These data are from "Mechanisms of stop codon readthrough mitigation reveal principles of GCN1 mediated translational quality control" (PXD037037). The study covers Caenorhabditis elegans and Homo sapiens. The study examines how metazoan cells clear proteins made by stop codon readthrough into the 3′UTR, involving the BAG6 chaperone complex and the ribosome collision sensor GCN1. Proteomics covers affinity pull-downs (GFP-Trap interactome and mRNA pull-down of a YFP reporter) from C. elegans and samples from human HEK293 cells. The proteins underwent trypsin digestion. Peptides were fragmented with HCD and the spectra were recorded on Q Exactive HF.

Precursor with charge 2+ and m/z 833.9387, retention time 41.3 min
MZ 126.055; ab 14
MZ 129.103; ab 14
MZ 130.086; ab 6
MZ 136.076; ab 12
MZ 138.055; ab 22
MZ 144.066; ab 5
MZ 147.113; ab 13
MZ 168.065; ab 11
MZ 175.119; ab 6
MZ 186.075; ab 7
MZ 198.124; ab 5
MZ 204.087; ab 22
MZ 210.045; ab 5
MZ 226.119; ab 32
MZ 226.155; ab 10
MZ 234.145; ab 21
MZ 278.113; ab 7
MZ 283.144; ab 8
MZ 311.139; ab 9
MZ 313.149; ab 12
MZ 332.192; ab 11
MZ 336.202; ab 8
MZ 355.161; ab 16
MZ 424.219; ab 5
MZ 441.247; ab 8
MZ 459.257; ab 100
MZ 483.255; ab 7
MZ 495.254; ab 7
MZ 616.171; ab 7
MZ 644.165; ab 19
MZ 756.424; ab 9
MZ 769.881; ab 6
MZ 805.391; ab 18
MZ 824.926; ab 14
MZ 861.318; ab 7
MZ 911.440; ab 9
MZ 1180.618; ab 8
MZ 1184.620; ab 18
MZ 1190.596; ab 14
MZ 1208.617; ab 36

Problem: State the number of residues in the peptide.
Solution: 15 residues.

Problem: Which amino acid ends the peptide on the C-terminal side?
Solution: Lysine [K].

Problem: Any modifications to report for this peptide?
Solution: No reportable modification.

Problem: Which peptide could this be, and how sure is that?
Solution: KPQEPTETPTVPQSK 0.99

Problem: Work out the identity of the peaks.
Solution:
- y4, 459.26
- b11, 1208.62
- int PQ, 226.12
- y2, 234.15
- y11, 1184.62
- int PQE, 355.16
- b11-H2O, 1190.60
- precursor-H2O++, 824.93
- y1-H2O, 129.10
- y1, 147.11
- int PQS, 313.15
- b2, 226.16
- y7, 756.42
- b8, 911.44
- b3-H2O, 336.20
- a11, 1180.62
- y4-H2O, 441.25
- b4, 483.26
- y14++, 769.88
- y1-NH3, 130.09
- int PQ-CO, 198.12

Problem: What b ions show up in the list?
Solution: b2, b4, b8 and b11.

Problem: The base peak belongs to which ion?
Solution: At m/z 459.257: y4, corresponding to the last 4 residues (PQSK), charge 1+.